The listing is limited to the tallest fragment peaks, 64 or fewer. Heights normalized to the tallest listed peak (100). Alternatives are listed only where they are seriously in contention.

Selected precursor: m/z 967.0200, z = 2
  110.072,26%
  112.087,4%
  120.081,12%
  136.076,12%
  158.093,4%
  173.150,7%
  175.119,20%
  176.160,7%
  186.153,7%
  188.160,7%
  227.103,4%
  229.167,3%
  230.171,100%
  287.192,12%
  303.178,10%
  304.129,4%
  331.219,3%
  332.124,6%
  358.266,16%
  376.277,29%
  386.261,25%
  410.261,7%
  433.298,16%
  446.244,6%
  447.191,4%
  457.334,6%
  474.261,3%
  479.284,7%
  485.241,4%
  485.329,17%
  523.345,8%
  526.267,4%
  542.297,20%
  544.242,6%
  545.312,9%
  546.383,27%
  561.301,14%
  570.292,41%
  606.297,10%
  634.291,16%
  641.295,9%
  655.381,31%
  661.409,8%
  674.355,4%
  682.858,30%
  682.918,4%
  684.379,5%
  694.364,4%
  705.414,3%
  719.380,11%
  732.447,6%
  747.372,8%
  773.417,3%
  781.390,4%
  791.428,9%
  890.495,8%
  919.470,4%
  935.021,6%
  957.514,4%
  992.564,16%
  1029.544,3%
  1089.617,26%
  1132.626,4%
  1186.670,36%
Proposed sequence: [+229.1629]-PM[+15.9949]C[+57.0215]IPPPYADLGK[+229.1629]
ID confidence: leaning
Could also be: [+229.1629]-P[+15.9949]MC[+57.0215]IPPPYADLGK[+229.1629] - doubtful
Taxon: Mus musculus; Observed mass: 1932.025 Da
Peak annotations (top candidate):
ion	m/z
y1 +K[+229.1629]	376.277
y2 +G	433.298
y3 +L	546.383
y4 +D	661.409
y5 +A	732.447
y7 +PY	992.564
y8 +P	1089.617
y8 2+	545.312
y9 +P	1186.670
b2 +[+229.1629]-PM[+15.9949]	474.261
b3 +C[+57.0215]	634.291
b4 +I	747.372
y1-H2O	358.266
b2-CH4SO	410.261
b3-CH4SO	570.292
a3	606.297
a4	719.380
p-CH4SO 2+	935.021
int PYAD	447.191
int PPPYA	526.267
int PPYAD	544.242
int PPPYAD	641.295
imm Y	136.076
intact tag	230.171

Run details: The sample was sourced from Mus musculus. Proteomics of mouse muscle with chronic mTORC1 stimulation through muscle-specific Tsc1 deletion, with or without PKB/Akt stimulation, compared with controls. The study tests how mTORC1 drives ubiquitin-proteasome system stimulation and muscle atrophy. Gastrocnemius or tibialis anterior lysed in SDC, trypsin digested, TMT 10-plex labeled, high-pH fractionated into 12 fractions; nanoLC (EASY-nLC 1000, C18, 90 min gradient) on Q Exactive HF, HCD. Digestion protease: trypsin. Measured on Q Exactive HF.